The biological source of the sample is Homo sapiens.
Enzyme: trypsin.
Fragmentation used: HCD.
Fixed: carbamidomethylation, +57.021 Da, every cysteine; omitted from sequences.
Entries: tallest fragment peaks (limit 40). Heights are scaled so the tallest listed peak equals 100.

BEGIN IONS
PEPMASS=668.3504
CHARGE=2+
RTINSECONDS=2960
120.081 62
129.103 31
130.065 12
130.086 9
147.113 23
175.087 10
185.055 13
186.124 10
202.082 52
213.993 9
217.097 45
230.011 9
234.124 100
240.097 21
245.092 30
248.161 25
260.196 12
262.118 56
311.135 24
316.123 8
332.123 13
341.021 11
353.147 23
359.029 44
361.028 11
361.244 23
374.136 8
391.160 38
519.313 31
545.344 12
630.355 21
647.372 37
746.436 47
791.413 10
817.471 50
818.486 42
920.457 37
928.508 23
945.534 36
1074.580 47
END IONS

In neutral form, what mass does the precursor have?
From (m/z − 1.00728) × 2 we get 1334.686 Da.

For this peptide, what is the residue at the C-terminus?
Lysine, K.

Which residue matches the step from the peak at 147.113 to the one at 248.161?
The gap amounts to 101.048; the matching residue is threonine (T) at residue mass 101.048.

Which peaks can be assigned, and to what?
120.081	imm F
129.103	y1-H2O+
130.086	y1-NH3+
147.113	y1+
234.124	a2+
245.092	b2-NH3+
248.161	y2+
262.118	b2+
361.244	y3+
374.136	b3-NH3+
391.160	b3+
519.313	y5+
647.372	y6+
746.436	y7+
817.471	y8+
928.508	y9-NH3+
945.534	y9+
1074.580	y10+

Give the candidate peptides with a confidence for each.
NFQ[Deamidated]QAVQSALTK
Confidence: high, 99%
Runners-up: n/a

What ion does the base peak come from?
Peak at m/z 234.124, assigned a2+: the first 2 residues (NF), charge 1+, minus CO.